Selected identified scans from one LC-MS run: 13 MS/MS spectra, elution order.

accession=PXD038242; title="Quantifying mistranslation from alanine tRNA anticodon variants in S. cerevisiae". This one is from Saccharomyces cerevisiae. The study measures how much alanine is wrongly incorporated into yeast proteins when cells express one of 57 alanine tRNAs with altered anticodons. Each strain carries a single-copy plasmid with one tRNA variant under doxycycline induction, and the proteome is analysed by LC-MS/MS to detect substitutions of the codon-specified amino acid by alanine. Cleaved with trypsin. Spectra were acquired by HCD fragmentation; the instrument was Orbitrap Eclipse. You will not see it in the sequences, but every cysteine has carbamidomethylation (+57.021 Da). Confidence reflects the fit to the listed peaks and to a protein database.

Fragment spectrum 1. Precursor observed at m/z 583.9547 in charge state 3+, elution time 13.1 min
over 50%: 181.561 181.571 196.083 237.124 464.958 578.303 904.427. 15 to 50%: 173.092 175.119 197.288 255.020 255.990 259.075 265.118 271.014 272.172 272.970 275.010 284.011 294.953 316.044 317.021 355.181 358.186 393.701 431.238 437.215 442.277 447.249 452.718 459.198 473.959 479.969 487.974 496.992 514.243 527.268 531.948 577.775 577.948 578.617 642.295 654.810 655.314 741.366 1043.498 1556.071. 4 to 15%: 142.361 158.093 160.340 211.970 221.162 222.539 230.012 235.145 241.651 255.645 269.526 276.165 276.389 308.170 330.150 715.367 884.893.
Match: EAAK(ac)HQQEAHFAANR (95%)
Theoretical neutral mass: 1748.8343 Da | Explained intensity: 21% | Protein's organism: Saccharomyces cerevisiae | Order taken from the database: E1-K4, H5-Q6, Q7-E8, A12-N14
What each peak is: 578.303 (y5) | 431.238 (y4) | 175.119 (y1) | 577.948 (parent-H2O^3) | 577.775 (b10-H2O^2) | 655.314 (y11^2 isotope) | 654.810 (y11^2) | 358.186 (y6^2) | 1043.498 (y9) | 173.092 (a2) | 393.701 (y7^2) | 715.367 (y6) | 158.093 (y1-NH3)
Probably mixed in: TYYVDHNTR/2 at m/z 584.78, with 265.118 (b2) | 276.165 (y2) | 527.268 (y4) | 642.295 (y5) | 741.366 (y6) | 904.427 (y7)

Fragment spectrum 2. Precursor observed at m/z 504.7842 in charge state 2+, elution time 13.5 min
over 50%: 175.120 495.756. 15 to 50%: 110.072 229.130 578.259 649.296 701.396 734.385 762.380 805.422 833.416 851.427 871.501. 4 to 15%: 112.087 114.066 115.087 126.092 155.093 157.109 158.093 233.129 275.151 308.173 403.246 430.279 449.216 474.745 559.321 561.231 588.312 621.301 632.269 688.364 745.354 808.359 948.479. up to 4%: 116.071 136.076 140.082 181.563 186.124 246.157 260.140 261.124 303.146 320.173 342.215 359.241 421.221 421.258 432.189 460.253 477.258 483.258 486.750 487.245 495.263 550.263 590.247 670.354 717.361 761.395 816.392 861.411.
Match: HK(ac)LQGVER (99%)
Theoretical neutral mass: 1007.5512 Da | Explained intensity: 27% | Protein's organism: Saccharomyces cerevisiae | Order taken from the database: G5-E7
What each peak is: 175.120 (y1) | 701.396 (y6) | 871.501 (y7) | 110.072 (immonium H) | 158.093 (y1-NH3) | 308.173 (b2) | 157.109 (y1-H2O) | 126.092 (immonium K(ac)-NH3) | 112.087 (immonium R-NH3) | 588.312 (y5) | 403.246 (b3-H2O) | 460.253 (y4) | 421.258 (b3)
Probably mixed in: RYEEAIAR/2 at m/z 504.27, with 246.157 (y2) | 320.173 (b2) | 359.241 (y3) | 430.279 (y4) | 449.216 (b3) | 559.321 (y5) | 578.259 (b4) | 649.296 (b5) | 688.364 (y6) | 762.380 (b6) | 833.416 (b7) | 851.427 (y7)

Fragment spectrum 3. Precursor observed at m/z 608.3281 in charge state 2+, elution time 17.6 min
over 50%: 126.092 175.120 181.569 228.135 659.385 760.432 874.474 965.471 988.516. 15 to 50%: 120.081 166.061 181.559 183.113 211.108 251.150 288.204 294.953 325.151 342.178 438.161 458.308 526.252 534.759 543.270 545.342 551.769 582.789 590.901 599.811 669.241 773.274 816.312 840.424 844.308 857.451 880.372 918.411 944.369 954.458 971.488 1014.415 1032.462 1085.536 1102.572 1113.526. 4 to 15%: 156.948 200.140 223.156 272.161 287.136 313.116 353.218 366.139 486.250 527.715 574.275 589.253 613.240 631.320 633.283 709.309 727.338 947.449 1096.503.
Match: LNNNTNSK(ac)LR (99%)
Theoretical neutral mass: 1214.6367 Da | Explained intensity: 50% | Protein's organism: Saccharomyces cerevisiae | Order taken from the database: none
What each peak is: 760.432 (y6) | 988.516 (y8) | 659.385 (y5) | 175.120 (y1) | 126.092 (immonium K(ac)-NH3) | 228.135 (b2) | 874.474 (y7) | 545.342 (y4) | 288.204 (y2) | 211.108 (b2-NH3) | 971.488 (y8-NH3) | 857.451 (y7-NH3) | 342.178 (b3) | 543.270 (y9-NH3^2) | 1085.536 (y9-NH3) | 1102.572 (y9) | 458.308 (y3) | 599.811 (parent-NH3^2) | 325.151 (b3-NH3) | 486.250 (y8-NH3^2) | 200.140 (a2)

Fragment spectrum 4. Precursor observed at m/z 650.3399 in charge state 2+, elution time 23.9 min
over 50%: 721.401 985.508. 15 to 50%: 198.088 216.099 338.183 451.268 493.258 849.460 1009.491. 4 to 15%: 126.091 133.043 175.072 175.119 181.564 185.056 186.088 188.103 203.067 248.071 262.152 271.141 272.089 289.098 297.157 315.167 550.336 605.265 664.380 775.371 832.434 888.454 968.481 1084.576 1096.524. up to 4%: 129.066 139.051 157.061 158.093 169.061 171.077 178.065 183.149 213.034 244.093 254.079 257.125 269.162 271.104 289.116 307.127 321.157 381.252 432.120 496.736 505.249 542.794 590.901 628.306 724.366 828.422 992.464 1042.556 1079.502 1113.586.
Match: NTVPLK(ac)NNDSR (99%)
Theoretical neutral mass: 1298.6579 Da | Explained intensity: 45% | Protein's organism: Saccharomyces cerevisiae | Order taken from the database: N1-T2, N7-D9
What each peak is: 985.508 (y8) | 493.258 (y8^2) | 198.088 (b2-H2O) | 216.099 (b2) | 175.119 (y1) | 297.157 (b3-H2O) | 262.152 (y2) | 775.371 (y6) | 605.265 (y5) | 188.103 (a2) | 1084.576 (y9) | 968.481 (y8-NH3) | 126.091 (immonium K(ac)-NH3) | 888.454 (y7) | 315.167 (b3) | 724.366 (internal PLK(ac)NND) | 542.794 (y9^2) | 381.252 (internal PLK(ac)) | 158.093 (y1-NH3)
Probably mixed in: DSSCQGNVIYR/2 at m/z 649.80, with 203.067 (b2) | 338.183 (y2) | 451.268 (y3) | 550.336 (y4) | 664.380 (y5) | 721.401 (y6) | 849.460 (y7) | 1009.491 (y8) | 1096.524 (y9)

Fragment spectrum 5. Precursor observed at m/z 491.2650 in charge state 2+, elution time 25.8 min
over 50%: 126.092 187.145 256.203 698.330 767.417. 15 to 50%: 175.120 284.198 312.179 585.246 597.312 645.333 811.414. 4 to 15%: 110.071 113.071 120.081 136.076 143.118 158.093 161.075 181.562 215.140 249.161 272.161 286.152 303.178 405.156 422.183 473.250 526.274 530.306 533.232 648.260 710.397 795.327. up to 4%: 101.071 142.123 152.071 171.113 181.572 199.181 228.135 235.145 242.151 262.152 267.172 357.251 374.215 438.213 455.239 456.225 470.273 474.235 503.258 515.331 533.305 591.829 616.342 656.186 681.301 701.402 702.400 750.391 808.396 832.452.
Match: K(ac)IIYCSR (99%)
Theoretical neutral mass: 980.5113 Da | Explained intensity: 51% | Protein's organism: Saccharomyces cerevisiae | Order taken from the database: none
What each peak is: 698.330 (y5) | 256.203 (a2) | 126.092 (immonium K(ac)-NH3) | 585.246 (y4) | 175.120 (y1) | 811.414 (y6) | 284.198 (b2) | 143.118 (a1) | 272.161 (b4-NH3^2) | 136.076 (immonium Y) | 422.183 (y3) | 405.156 (y3-NH3) | 158.093 (y1-NH3) | 681.301 (y5-NH3) | 267.172 (b2-NH3) | 262.152 (y2)

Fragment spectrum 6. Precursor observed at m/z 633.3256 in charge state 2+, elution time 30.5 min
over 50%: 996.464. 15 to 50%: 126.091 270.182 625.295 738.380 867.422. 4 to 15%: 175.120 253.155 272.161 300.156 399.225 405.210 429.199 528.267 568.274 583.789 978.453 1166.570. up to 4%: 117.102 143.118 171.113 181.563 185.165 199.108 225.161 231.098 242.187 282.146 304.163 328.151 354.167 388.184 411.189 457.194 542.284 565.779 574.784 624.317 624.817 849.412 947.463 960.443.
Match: VK(ac)EELGYTER (99%)
Theoretical neutral mass: 1264.6299 Da | Explained intensity: 94% | Protein's organism: Saccharomyces cerevisiae | Order taken from the database: none
What each peak is: 996.464 (y8) | 867.422 (y7) | 625.295 (y5) | 126.091 (immonium K(ac)-NH3) | 270.182 (b2) | 738.380 (y6) | 399.225 (b3) | 1166.570 (y9) | 978.453 (y8-H2O) | 300.156 (internal K(ac)E) | 429.199 (internal K(ac)EE) | 583.789 (y9^2) | 175.120 (y1) | 253.155 (b2-NH3) | 405.210 (y3) | 528.267 (b4) | 568.274 (y4) | 272.161 (internal K(ac)E-CO) | 849.412 (y7-H2O) | 282.146 (internal K(ac)E-H2O) | 574.784 (y9-H2O^2) | 388.184 (y3-NH3) | 304.163 (y2) | 624.817 (parent-H2O^2 isotope) | 542.284 (internal K(ac)EEL) | 242.187 (a2) | 411.189 (internal K(ac)EE-H2O) | 624.317 (parent-H2O^2) | 171.113 (internal LG) | 143.118 (immonium K(ac)) | 231.098 (internal TE)

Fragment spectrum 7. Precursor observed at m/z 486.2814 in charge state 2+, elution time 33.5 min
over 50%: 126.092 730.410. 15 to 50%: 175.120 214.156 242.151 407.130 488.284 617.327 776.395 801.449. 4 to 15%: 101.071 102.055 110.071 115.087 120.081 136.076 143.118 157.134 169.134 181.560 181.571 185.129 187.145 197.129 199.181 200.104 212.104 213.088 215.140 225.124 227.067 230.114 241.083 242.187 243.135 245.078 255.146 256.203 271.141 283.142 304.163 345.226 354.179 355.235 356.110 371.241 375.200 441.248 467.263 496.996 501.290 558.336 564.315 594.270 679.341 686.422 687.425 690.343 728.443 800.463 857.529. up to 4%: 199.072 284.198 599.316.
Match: K(ac)ALEIAER (98%)
Theoretical neutral mass: 970.5447 Da | Explained intensity: 59% | Protein's organism: Saccharomyces cerevisiae | Order taken from the database: none
What each peak is: 126.092 (immonium K(ac)-NH3) | 730.410 (y6) | 214.156 (a2) | 801.449 (y7) | 242.151 (b2) | 617.327 (y5) | 175.120 (y1) | 488.284 (y4) | 355.235 (b3) | 215.140 (internal LE-CO) | 375.200 (y3) | 143.118 (a1) | 102.055 (immonium E) | 185.129 (internal AL) | 243.135 (internal LE) | 157.134 (internal AL-CO) | 304.163 (y2) | 225.124 (b2-NH3) | 599.316 (y5-H2O)

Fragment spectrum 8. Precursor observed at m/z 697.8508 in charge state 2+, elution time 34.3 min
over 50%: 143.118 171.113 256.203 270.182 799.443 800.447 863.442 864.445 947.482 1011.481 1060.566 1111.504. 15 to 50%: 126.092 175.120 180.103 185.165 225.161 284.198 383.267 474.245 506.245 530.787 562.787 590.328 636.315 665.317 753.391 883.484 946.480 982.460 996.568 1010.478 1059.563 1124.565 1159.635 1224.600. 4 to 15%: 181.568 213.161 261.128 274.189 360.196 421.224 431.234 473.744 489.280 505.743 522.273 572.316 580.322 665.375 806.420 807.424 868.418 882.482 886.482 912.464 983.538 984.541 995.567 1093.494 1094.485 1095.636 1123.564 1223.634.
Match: K(ac)LENDYTSLNR (99%)
Theoretical neutral mass: 1393.6838 Da | Explained intensity: 22% | Protein's organism: Saccharomyces cerevisiae | Order taken from the database: S8-N10
What each peak is: 143.118 (a1) | 1111.504 (y9) | 256.203 (a2) | 126.092 (immonium K(ac)-NH3) | 175.120 (y1) | 982.460 (y8) | 1224.600 (y10) | 284.198 (b2) | 753.391 (y6) | 590.328 (y5) | 1094.485 (y9-NH3) | 868.418 (y7) | 1093.494 (y9-H2O) | 572.316 (y5-H2O) | 489.280 (y4)

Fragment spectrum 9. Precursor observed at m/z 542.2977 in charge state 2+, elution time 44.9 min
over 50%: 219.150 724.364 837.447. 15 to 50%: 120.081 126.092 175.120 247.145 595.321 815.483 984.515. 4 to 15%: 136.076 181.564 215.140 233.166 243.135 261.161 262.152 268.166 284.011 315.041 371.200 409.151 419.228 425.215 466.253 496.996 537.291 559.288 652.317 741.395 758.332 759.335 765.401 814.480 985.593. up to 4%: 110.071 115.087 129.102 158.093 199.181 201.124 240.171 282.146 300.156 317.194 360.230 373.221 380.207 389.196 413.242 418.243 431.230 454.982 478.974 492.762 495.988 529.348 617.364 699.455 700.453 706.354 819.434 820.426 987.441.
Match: VFLEK(ac)YSR (99%)
Theoretical neutral mass: 1082.5760 Da | Explained intensity: 71% | Protein's organism: Saccharomyces cerevisiae | Order taken from the database: none
What each peak is: 837.447 (y6) | 724.364 (y5) | 219.150 (a2) | 120.081 (immonium F) | 247.145 (b2) | 595.321 (y4) | 984.515 (y7) | 126.092 (immonium K(ac)-NH3) | 175.120 (y1) | 425.215 (y3) | 233.166 (internal FL-CO) | 419.228 (y6^2) | 262.152 (y2) | 243.135 (internal LE) | 136.076 (immonium Y) | 215.140 (internal LE-CO) | 261.161 (internal FL) | 413.242 (internal LEK(ac)) | 360.230 (b3) | 706.354 (y5-H2O) | 819.434 (y6-H2O) | 300.156 (internal EK(ac)) | 492.762 (y7^2) | 158.093 (y1-NH3) | 820.426 (y6-NH3) | 282.146 (internal EK(ac)-H2O)

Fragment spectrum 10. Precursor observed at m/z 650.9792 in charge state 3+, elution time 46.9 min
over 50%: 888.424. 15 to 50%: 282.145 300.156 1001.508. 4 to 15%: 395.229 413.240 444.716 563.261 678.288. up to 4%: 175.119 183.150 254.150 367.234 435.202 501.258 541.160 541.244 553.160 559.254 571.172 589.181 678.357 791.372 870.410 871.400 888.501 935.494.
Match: RPEWNEGM(ox)SK(ac)FQLDR (90%)
Theoretical neutral mass: 1949.9054 Da | Explained intensity: 3% | Protein's organism: Saccharomyces cerevisiae | Order taken from the database: R1-G7, S9-K10, F11-D14
What each peak is: 175.119 (y1) | 678.357 (y5) | 935.494 (y7) | 435.202 (b7^2)

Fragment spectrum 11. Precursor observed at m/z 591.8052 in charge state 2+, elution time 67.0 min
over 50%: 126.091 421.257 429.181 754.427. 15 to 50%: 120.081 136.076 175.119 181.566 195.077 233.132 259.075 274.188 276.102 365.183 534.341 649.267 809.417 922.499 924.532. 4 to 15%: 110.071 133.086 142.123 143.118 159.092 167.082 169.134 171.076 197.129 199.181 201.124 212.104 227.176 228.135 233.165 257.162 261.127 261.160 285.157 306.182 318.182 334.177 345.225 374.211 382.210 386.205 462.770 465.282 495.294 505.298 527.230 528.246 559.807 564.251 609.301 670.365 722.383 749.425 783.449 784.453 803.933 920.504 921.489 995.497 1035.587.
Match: (pyro)-QM(ox)K(ac)YGLFVR (99%)
Theoretical neutral mass: 1181.5903 Da | Explained intensity: 65% | Protein's organism: Saccharomyces cerevisiae | Order taken from the database: Q1-M2, Y4-G5
What each peak is: 754.427 (y6) | 126.091 (immonium K(ac)-NH3) | 429.181 (b3) | 421.257 (y3) | 924.532 (y7) | 175.119 (y1) | 259.075 (b2) | 195.077 (b2-CH4SO) | 136.076 (immonium Y) | 649.267 (b5) | 120.081 (immonium F) | 274.188 (y2) | 365.183 (b3-CH4SO) | 534.341 (y4) | 306.182 (internal K(ac)Y-CO) | 233.165 (internal LF-CO) | 559.807 (parent-CH4SO^2) | 143.118 (immonium K(ac)) | 462.770 (y7^2) | 318.182 (internal GLF) | 257.162 (y2-NH3) | 334.177 (internal K(ac)Y) | 528.246 (b4-CH4SO) | 261.160 (internal LF)

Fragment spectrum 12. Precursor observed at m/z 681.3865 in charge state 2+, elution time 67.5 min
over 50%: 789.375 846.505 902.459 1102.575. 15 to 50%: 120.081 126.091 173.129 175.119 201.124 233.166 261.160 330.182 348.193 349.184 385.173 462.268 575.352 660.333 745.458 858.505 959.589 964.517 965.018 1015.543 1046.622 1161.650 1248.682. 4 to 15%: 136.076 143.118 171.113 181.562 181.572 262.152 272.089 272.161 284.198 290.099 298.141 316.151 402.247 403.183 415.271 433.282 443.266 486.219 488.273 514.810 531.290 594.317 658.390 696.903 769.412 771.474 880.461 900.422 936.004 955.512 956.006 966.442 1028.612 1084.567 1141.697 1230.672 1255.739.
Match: ISDSLTK(ac)LLSSR (99%)
Theoretical neutral mass: 1360.7562 Da | Explained intensity: 47% | Protein's organism: Saccharomyces cerevisiae | Order taken from the database: none
What each peak is: 846.505 (y7) | 1248.682 (y11) | 126.091 (immonium K(ac)-NH3) | 1161.650 (y10) | 745.458 (y6) | 349.184 (y3) | 575.352 (y5) | 1046.622 (y9) | 462.268 (y4) | 173.129 (a2) | 959.589 (y8) | 201.124 (b2) | 175.119 (y1) | 385.173 (b4-H2O) | 1028.612 (y9-H2O) | 403.183 (b4) | 298.141 (b3-H2O) | 316.151 (b3) | 262.152 (y2) | 284.198 (internal K(ac)L) | 290.099 (internal SDS) | 272.089 (internal SDS-H2O) | 514.810 (y9-H2O^2) | 143.118 (immonium K(ac)) | 1230.672 (y11-H2O) | 272.161 (internal TK(ac)) | 769.412 (b7-H2O)
Probably mixed in: LFSIIEEEGGLR/2 at m/z 681.87, with 261.160 (b2) | 348.193 (b3) | 402.247 (y4) | 531.290 (y5) | 660.333 (y6) | 789.375 (y7) | 902.459 (y8) | 1015.543 (y9) | 1102.575 (y10)

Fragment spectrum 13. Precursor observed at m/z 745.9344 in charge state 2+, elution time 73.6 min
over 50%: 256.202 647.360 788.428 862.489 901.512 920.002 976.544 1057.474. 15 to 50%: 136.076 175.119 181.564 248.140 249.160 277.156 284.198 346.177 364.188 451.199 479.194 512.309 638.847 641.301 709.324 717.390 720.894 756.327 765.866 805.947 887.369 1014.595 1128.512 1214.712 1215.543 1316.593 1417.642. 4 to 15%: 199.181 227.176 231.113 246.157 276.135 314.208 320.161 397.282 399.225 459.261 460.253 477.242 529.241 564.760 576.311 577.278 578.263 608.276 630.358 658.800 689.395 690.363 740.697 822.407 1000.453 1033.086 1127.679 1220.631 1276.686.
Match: LYSLLLASK(ac)GIDR (99%)
Theoretical neutral mass: 1489.8504 Da | Explained intensity: 29% | Protein's organism: Saccharomyces cerevisiae | Order taken from the database: G10-D12
What each peak is: 901.512 (y8) | 788.428 (y7) | 136.076 (immonium Y) | 1014.595 (y9) | 717.390 (y6) | 1214.712 (y11) | 175.119 (y1) | 346.177 (b3-H2O) | 249.160 (a2) | 364.188 (b3) | 277.156 (b2) | 459.261 (b4-H2O) | 460.253 (y4) | 314.208 (internal SLL) | 1127.679 (y10) | 630.358 (y5) | 689.395 (y12^2)